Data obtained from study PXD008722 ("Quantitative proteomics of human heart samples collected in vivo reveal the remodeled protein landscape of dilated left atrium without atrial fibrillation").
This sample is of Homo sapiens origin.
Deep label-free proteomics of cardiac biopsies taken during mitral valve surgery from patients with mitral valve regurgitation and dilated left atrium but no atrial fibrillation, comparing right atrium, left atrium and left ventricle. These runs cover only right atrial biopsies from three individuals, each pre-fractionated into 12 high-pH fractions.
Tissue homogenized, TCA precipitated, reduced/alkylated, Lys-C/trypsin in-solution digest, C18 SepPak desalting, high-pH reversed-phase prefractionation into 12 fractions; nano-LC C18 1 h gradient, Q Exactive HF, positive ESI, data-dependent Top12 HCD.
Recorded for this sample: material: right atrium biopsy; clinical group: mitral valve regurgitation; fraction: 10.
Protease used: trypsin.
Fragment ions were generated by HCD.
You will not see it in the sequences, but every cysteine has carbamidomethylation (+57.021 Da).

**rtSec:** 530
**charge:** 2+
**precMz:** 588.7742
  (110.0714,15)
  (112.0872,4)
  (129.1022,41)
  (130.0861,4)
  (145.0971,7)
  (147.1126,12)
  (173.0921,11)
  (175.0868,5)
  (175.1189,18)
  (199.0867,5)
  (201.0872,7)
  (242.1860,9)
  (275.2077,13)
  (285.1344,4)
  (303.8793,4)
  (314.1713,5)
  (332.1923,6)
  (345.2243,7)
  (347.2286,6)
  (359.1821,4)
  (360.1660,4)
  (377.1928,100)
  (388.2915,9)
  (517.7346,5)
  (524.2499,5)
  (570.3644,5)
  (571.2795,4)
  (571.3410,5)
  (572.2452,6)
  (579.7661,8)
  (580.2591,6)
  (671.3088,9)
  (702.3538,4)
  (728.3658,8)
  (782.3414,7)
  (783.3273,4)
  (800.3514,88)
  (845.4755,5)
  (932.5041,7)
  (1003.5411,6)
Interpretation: ENREVGDW[Oxidation]R
P(correct): 40%
Peaks accounted for: 112.09 immonium R-NH3; 175.12 y1; 359.18 y2-H2O; 360.17 y2-NH3; 377.19 y2; 524.25 y8++; 579.77 prec-H2O++; 580.26 prec-NH3++; 782.34 b7-H2O; 783.33 b7-NH3; 800.35 b7